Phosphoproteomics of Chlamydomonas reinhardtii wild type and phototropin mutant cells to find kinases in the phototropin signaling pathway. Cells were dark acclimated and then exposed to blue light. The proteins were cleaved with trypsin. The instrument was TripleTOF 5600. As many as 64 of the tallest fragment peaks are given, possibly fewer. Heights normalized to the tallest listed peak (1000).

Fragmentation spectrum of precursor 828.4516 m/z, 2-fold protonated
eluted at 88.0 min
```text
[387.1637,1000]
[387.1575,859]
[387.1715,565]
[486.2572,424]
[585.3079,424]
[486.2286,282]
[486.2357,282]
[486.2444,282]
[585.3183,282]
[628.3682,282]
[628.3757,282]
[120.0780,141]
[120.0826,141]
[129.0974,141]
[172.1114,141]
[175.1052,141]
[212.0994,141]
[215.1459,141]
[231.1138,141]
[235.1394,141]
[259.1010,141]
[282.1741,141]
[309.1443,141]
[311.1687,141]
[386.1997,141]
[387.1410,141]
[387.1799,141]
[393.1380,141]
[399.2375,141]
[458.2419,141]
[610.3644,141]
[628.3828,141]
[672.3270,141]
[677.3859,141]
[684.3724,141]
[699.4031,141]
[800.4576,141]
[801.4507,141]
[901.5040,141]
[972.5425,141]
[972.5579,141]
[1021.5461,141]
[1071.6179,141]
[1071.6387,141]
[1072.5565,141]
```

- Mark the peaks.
  387.16 [b3]; 585.31 [b5]; 486.24 [b4]; 628.37 [y6]; 120.08 [immonium F]; 231.11 [a2]; 458.24 [a4]; 610.36 [y6-H2O]; 684.37 [b6]; 699.40 [y7]; 800.46 [y8]; 901.50 [y9]; 972.54 [y10]; 1071.62 [y11]

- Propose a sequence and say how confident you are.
  * (-17.03)-QFQVVVATTAPLAEAK [99%]

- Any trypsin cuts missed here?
  No site was missed.

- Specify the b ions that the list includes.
  b3, b4, b5 and b6.

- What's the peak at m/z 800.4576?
  Identity of m/z 800.4576: y8 - the last 8 residues (TAPLAEAK), charge 1+.